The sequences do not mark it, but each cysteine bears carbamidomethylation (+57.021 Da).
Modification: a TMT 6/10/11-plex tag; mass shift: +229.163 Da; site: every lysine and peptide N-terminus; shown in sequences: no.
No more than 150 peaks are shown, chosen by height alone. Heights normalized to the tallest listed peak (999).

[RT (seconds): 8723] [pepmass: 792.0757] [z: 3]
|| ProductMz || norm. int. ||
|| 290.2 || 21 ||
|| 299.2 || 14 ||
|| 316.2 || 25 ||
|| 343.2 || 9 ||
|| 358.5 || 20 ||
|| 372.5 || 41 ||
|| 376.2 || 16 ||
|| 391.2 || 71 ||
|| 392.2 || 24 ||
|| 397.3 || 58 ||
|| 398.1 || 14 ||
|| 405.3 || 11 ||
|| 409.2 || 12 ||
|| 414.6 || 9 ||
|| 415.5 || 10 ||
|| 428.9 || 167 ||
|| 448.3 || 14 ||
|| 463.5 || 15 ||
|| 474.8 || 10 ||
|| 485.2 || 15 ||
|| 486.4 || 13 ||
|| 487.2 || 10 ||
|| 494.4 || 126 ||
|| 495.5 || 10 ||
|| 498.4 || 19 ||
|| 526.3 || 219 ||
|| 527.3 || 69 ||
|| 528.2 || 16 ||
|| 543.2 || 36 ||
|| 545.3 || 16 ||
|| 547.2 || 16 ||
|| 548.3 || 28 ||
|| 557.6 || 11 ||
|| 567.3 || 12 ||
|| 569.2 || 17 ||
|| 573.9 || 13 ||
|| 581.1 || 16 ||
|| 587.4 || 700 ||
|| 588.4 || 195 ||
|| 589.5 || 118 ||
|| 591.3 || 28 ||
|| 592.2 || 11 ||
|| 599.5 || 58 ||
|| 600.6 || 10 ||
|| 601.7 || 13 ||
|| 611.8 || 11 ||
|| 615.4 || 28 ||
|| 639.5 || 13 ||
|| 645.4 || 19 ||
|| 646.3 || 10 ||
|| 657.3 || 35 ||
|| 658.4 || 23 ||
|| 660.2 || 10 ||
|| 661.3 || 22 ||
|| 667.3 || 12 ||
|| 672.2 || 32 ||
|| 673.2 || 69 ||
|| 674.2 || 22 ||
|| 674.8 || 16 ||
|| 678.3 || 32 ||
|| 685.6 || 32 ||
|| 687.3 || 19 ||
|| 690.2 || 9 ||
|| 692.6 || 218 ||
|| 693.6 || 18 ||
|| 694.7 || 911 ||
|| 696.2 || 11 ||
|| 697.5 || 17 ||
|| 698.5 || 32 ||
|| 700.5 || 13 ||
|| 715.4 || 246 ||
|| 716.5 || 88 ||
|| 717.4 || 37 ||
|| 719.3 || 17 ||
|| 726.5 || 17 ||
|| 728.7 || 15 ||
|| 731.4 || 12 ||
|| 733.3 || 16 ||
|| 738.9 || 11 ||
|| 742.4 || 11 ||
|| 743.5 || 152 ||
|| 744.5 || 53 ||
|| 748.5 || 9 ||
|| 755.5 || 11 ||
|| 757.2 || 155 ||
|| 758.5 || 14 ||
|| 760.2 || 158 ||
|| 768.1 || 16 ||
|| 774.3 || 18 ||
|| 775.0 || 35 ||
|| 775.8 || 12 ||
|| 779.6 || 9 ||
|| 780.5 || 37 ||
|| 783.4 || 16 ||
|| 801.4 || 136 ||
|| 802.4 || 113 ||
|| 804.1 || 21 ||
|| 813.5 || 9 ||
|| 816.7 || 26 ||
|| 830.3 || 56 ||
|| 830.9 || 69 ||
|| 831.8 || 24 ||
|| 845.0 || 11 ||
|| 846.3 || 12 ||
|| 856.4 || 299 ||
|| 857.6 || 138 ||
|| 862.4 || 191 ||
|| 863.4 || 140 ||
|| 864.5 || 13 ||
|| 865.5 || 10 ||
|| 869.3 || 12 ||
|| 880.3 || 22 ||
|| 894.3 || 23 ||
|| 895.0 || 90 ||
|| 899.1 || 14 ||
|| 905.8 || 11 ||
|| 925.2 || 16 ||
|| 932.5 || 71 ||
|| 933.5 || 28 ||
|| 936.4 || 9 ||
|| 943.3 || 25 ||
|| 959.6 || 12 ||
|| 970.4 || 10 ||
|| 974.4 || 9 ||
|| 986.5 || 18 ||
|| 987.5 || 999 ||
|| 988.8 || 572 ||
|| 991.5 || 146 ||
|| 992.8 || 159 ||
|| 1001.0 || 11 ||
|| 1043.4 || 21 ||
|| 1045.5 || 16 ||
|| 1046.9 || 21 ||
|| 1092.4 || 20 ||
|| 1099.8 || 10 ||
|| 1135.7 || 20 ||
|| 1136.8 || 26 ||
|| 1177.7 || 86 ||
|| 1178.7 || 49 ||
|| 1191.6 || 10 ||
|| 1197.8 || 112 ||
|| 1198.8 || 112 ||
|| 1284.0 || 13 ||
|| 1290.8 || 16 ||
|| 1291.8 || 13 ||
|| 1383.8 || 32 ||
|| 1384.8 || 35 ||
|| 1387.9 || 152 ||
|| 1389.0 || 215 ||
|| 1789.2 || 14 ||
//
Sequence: QAGEGALMPLWEFQPVTDR 0.99
Calculated mass: 2373.1990 Da; Precursor error: +2.6 ppm; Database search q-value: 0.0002; Protein: Tubulin gamma chain (PAPYR_7514, A0ABQ8UFI4); Residues: 777-795; Neutral mass: 2373.205 Da
Peak labels:
* 290.2 = y_2
* 391.2 = y_3
* 392.2 = y_3 iso1
* 428.9 = b_7²⁺
* 494.4 = b_8²⁺
* 587.4 = y_5
* 588.4 = y_5 iso1
* 599.5 = b_10²⁺
* 615.4 = b_4
* 672.2 = b_5
* 692.6 = b_11²⁺
* 694.7 = y_11²⁺
* 715.4 = y_6
* 716.5 = y_6 iso1
* 743.5 = b_6
* 744.5 = b_6 iso1
* 757.2 = b_12²⁺
* 760.2 = y_12²⁺
* 816.7 = y_13²⁺
* 856.4 = b_7
* 857.6 = b_7 iso1
* 862.4 = y_7
* 987.5 = b_8
* 991.5 = y_8
* 992.8 = b_16²⁺
* 1177.7 = y_9
* 1178.7 = y_9 iso1
* 1197.8 = b_10
* 1383.8 = b_11
* 1387.9 = y_11

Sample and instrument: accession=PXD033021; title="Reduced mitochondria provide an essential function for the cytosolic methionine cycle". Sample species: Paratrimastix pyriformis. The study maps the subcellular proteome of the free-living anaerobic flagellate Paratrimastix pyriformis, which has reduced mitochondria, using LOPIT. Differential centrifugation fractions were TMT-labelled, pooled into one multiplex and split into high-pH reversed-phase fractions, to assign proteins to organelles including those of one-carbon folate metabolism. Sample conditions: material: cells; tmt channels: differential centrifugation subcellular fractions (LOPIT). Protease for the digest: trypsin. Precursors were fragmented using CID; instrument: Orbitrap Fusion. MS2 resolution: low (0.5 m/z tolerance).